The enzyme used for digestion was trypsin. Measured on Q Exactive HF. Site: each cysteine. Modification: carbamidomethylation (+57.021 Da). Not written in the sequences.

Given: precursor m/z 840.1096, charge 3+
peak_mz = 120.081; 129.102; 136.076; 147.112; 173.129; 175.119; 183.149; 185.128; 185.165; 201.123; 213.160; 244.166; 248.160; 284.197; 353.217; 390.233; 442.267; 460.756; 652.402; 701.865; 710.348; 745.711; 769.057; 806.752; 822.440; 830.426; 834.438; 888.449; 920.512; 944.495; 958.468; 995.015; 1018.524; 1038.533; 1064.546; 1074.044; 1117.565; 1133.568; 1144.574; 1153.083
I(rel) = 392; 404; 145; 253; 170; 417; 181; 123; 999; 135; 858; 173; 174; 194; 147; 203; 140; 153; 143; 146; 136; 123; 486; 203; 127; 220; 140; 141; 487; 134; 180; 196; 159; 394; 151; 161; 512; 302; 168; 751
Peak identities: 147.112 -> y1 +K, 248.160 -> y2 +T, 390.233 -> y4 +AA, 1018.524 -> y11, 701.865 -> y14²⁺ +LRD, 830.426 -> y16²⁺ +KE, 944.495 -> y18²⁺ +LD, 995.015 -> y19²⁺ +T, 1038.533 -> y20²⁺ +S, 1074.044 -> y21²⁺ +A, 1117.565 -> y22²⁺ +S, 1153.083 -> y23²⁺ +A, 769.057 -> y23³⁺, 806.752 -> y24³⁺ +L, 213.160 -> b2 +VL, 284.197 -> b3 +A, 442.267 -> b5 +SA, 1064.546 -> b21²⁺, 129.102 -> y1-H2O, 1144.574 -> y23-NH3²⁺, 353.217 -> b4-H2O, 185.165 -> a2, 185.128 -> internal LA
Putative peptide: VLASASTLDKELRDGATGNIDAATK as its M+1 isotope (very strong, 99%)
PTMs: none
Chemical formula: C105H181N31O40
Intensity explained: 67%
Bonds covered: 13 of 24
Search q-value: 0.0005
Measured neutral mass: 2517.307 Da (M+1 peak)